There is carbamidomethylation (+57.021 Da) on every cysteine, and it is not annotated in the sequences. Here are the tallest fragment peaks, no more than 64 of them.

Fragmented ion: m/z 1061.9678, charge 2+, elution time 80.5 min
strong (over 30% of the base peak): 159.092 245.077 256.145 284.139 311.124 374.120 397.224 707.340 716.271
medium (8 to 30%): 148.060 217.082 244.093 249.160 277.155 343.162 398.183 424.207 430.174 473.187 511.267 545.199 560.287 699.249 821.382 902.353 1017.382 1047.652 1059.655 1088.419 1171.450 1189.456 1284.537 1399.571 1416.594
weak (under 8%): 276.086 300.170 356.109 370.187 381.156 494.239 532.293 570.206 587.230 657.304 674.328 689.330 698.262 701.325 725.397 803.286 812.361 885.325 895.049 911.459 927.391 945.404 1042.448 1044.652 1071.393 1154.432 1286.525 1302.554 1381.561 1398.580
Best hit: DEEVNEWDATLNPWLYE
Estimated confidence: 0.99
Mods: none; Matched intensity: 87%; Cleavages seen: 14 of 16; Order taken from the database: D1-E2, P13-W14
Labelled peaks:
148.060 y1
311.124 y2
424.207 y3
707.340 y5
821.382 y6
245.077 b2
374.120 b3
473.187 b4
587.230 b5
716.271 b6
902.353 b7
1017.382 b8
1088.419 b9
1189.456 b10
1302.554 b11
1416.594 b12
689.330 y5-H2O
356.109 b3-H2O
570.206 b5-NH3
698.262 b6-H2O
699.249 b6-NH3
885.325 b7-NH3
1071.393 b9-NH3
1171.450 b10-H2O
1284.537 b11-H2O
1398.580 b12-H2O
1399.571 b12-NH3
217.082 a2
244.093 internal-NE
249.160 internal-LY-CO
256.145 internal-PW-CO
277.155 internal-LY
284.139 internal-PW
300.170 internal-WL
343.162 internal-EVN
397.224 internal-PWL
398.183 internal-NPW
430.174 internal-NEW
511.267 internal-LNPW
545.199 internal-NEWD
560.287 internal-PWLY
159.092 immonium W

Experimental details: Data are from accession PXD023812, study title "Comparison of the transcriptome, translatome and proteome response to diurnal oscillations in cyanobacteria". The material is from Synechocystis sp. PCC 6803 substr. GT-I. Sample details: strain: PCC 6803 substrain GT-I; material: cells; medium: BG-11; setting: turbidostat photobioreactor, artificial day-night light regime, 7% CO2. Peptides were produced with trypsin as the protease. The spectra come from Q Exactive HF, and fragmentation was by HCD.